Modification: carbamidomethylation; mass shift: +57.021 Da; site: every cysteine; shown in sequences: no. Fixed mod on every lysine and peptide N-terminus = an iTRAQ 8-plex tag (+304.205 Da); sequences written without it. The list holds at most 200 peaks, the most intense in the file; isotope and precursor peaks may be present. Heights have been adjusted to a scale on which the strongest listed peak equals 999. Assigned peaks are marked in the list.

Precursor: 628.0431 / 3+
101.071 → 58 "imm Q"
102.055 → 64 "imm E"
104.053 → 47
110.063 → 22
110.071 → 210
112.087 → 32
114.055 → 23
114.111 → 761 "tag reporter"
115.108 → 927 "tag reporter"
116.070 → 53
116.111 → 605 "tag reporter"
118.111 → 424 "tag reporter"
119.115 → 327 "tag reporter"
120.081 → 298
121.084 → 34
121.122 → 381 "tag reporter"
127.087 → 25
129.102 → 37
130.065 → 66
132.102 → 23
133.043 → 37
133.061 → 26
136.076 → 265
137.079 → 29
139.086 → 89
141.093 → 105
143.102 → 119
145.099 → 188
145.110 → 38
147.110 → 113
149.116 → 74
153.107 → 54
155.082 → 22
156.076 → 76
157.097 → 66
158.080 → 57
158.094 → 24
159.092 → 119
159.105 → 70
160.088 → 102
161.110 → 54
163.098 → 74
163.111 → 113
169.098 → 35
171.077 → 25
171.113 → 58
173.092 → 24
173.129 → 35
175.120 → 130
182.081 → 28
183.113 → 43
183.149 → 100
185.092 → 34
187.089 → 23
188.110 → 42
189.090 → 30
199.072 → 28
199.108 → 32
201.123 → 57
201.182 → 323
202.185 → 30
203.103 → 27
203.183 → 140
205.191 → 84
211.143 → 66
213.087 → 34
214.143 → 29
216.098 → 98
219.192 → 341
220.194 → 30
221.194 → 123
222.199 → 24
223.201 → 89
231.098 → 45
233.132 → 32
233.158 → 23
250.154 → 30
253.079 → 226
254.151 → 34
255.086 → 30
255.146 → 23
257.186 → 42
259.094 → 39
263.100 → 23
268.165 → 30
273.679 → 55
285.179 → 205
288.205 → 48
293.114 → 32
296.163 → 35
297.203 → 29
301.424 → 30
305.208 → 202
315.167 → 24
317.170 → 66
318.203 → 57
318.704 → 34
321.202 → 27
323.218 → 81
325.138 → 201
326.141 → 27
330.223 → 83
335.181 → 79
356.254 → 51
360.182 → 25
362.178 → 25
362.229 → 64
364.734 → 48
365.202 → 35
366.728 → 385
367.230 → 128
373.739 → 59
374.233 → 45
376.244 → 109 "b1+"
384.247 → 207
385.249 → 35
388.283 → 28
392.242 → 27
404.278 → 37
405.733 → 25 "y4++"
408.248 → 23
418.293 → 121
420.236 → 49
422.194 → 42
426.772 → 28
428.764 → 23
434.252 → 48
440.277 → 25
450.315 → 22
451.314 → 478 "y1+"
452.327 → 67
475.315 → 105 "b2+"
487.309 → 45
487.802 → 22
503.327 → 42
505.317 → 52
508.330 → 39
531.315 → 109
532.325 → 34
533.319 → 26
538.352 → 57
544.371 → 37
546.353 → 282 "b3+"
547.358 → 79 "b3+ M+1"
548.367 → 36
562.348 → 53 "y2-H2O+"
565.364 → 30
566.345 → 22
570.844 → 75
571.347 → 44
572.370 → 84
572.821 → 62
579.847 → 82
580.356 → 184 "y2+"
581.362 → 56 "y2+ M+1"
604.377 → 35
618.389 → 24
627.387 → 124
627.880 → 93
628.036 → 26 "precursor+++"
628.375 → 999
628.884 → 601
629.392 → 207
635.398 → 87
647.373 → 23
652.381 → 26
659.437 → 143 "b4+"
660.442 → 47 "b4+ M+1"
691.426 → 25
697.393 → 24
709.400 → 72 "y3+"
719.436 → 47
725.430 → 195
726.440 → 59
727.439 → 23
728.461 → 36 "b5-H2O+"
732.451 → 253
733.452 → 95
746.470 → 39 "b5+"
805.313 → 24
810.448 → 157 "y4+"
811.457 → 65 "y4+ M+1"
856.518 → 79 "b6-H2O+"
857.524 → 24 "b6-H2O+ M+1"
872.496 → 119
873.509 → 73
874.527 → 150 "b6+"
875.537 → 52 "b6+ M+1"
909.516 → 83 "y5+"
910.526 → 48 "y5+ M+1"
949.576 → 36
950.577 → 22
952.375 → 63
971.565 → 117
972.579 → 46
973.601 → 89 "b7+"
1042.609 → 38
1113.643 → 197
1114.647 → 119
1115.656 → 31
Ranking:
  AVAISQVVTEEK	99%
Mods: only the fixed ones
Theoretical neutral mass: 1881.1033 Da
Mass error: +2.2 ppm
Intensity explained: 31%
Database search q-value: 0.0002
Protein's organism: Penaeus vannamei
Precursor neutral mass: 1881.107 Da
Order not shown by the fragments: none

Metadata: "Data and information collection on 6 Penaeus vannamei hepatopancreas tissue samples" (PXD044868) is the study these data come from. The origin of the sample is Penaeus vannamei. The sample was digested using trypsin. MS/MS acquired on Q Exactive HF.